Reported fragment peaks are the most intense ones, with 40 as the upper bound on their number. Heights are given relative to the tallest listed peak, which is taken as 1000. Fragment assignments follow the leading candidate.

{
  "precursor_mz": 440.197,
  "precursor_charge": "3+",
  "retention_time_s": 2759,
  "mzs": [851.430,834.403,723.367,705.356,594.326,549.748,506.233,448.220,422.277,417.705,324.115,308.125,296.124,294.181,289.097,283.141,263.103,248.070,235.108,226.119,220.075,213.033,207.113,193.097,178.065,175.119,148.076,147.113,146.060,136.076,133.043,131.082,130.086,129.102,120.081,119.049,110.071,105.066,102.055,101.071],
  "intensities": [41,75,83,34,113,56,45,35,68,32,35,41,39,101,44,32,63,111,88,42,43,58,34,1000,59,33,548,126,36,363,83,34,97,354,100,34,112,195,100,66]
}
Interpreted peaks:
y1 +K	147.113
y2 +F	294.181
y3 +K	422.277
y5 +GD	594.326
y6 +E	723.367
y7 +Q	851.430
y8(2+) +C[+57.0215]	506.233
y9(2+) +S	549.748
b2 +[+57.0215]-YS	308.125
y1-H2O	129.102
y1-NH3	130.086
y6-H2O	705.356
y7-NH3	834.403
y7-NH3(2+)	417.705
a1	193.097
int(SC[+57.0215]-CO)	220.075
int(SC[+57.0215])	248.070
int(C[+57.0215]Q)	289.097
int(GDKF)	448.220
Q immonium	101.071
E immonium	102.055
F immonium	120.081
C(cam) immonium	133.043
Y immonium	136.076
Peptide candidates:
- [+57.0215]-YSC[+57.0215]QEGDKFK 85%
Modifications: carbamidomethylation on the N-terminus and carbamidomethylation on C3 | Monoisotopic mass: 1317.5660 Da | Intensity explained: 69% | Species: Homo sapiens | Residues the ladder does not order: G6-D7

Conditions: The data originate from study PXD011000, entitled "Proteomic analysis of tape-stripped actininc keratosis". The sample material stems from Homo sapiens. Tape-stripped stratum corneum; RapiGest extraction with sonication and heating, TCEP reduction, iodoacetamide alkylation, trypsin digestion, Oasis HLB desalting; label-free LC-MS/MS on Q Exactive. The sample: material: skin stratum corneum (tape strip); clinical group: actinic keratosis lesion. The peptides come from proteins digested with trypsin. Spectra were recorded on Q Exactive using HCD fragmentation.